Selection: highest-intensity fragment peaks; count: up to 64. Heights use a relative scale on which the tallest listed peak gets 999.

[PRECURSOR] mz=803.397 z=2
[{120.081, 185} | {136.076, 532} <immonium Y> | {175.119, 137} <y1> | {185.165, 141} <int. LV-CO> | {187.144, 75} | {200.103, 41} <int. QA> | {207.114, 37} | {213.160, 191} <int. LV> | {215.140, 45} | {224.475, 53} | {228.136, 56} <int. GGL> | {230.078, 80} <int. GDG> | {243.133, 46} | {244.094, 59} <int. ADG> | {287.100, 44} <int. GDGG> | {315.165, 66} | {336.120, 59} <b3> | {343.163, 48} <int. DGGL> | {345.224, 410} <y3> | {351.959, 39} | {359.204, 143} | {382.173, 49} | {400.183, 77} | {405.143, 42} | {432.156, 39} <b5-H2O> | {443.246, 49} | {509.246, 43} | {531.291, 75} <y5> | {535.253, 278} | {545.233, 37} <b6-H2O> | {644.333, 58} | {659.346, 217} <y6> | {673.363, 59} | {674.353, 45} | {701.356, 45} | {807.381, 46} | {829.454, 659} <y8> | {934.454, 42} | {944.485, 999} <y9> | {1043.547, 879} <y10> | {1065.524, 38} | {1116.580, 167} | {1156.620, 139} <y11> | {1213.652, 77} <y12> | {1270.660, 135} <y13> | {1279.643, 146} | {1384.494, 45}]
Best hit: YGDGGLVDGIQADGLR [99%]
Modified residues: none | Matched intensity: 72% | Backbone bonds with an ion: 10 of 15 | Source protein: acetyl-CoA C-acetyltransferase (SMACR_05789, A0A8S8ZIR3) | Position in protein: 139-154 | Species: Sordaria macrospora | Measured neutral mass: 1604.779 Da | Residues the ladder does not order: Y1-D3, G9-I10, A12-D13, G14-L15

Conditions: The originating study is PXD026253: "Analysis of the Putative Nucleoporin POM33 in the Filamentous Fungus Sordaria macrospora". Source organism: Sordaria macrospora. Sample details: material: mycelium; medium: biomalt maize medium (BMM), liquid; time: 3 days growth; extract: anti-TagRFP-T pulldown, in-gel tryptic digest. Digestion enzyme: trypsin. Spectrometer: Q Exactive HF. The peak lists were processed by MaxQuant, which moves fragments of known charge to their 1+ m/z.